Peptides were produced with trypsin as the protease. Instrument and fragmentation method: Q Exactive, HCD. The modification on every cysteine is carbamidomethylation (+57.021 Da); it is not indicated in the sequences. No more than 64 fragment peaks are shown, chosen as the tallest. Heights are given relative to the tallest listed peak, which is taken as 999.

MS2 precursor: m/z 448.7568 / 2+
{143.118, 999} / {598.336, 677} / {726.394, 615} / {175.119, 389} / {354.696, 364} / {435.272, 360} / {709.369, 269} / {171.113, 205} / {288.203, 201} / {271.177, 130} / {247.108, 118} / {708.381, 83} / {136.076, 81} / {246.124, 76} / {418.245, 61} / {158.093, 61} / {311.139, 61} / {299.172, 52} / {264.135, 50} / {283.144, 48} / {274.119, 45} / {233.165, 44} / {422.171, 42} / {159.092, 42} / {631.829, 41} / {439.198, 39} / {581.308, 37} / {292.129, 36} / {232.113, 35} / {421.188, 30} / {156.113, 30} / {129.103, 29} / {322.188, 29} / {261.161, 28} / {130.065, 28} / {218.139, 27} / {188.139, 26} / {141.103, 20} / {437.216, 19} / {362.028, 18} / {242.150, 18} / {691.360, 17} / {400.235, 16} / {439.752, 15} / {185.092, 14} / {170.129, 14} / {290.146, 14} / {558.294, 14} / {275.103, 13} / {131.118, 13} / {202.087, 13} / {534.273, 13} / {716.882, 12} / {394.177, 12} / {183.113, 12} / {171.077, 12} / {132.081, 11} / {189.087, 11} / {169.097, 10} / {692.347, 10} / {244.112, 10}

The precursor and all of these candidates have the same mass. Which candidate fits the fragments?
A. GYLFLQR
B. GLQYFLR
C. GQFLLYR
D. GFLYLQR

B, which is GLQYFLR. b and y ion matches: 1 for A, 7 for B, 1 for C and 1 for D.

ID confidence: 99%
Fragment matches: 143.118 a2, 598.336 y4, 726.394 y5, 175.119 y1, 435.272 y3, 709.369 y5-17, 171.113 b2, 288.203 y2, 271.177 a3, 136.076 imm Y, 418.245 y3-17, 158.093 y1-17, 311.139 int YF, 299.172 b3, 264.135 int QY-28, 283.144 int YF-28, 233.165 int FL-28, 439.198 int QYF, 581.308 y4-17, 292.129 int QY, 261.161 int FL, 242.150 int LQ, 439.752 precursor-18(2+)